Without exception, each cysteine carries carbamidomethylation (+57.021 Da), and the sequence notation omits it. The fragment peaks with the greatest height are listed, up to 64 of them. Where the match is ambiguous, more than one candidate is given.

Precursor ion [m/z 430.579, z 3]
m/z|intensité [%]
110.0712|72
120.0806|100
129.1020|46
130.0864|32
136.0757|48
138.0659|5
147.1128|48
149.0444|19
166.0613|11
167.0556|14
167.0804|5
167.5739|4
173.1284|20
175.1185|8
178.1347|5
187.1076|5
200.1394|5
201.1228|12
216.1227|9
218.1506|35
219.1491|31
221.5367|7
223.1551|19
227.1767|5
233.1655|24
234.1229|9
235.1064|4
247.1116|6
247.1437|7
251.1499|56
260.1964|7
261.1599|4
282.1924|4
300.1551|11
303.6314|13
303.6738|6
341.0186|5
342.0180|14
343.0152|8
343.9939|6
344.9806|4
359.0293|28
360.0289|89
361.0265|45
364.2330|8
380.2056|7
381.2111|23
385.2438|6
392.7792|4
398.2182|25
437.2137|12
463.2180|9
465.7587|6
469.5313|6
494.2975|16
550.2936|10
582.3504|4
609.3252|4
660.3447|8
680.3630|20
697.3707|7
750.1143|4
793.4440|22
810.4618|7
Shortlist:
- VFLHLADIYAK, 0.99
Modified residues: none
Bonds covered: 9 of 10
Observed mass: 1288.715 Da
Peak identities: {"immonium F": 120.0806, "immonium H": 110.0712, "int. LH": 251.1499, "immonium Y": 136.0757, "y1": 147.1128, "y1-H2O": 129.1020, "y2": 218.1506, "y1-NH3": 130.0864, "a2": 219.1491, "int. FLH": 398.2182, "int. FL-CO": 233.1655, "y3": 381.2111, "y7": 793.4440, "y6": 680.3630, "int. LH-CO": 223.1551, "y4": 494.2975, "y2-NH3": 201.1228, "int. HLAD": 437.2137, "int. LAD": 300.1551, "int. ADIY": 463.2180, "int. LHL": 364.2330, "b2": 247.1437, "y8 2+": 465.7587, "y2-H2O": 200.1394, "int. YA": 235.1064, "int. FL": 261.1599, "y5": 609.3252}

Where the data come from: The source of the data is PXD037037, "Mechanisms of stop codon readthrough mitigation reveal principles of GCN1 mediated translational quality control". The study covers Caenorhabditis elegans and Homo sapiens. Proteins were cut into peptides with trypsin. The instrument in this experiment was Q Exactive HF; ions were fragmented by HCD.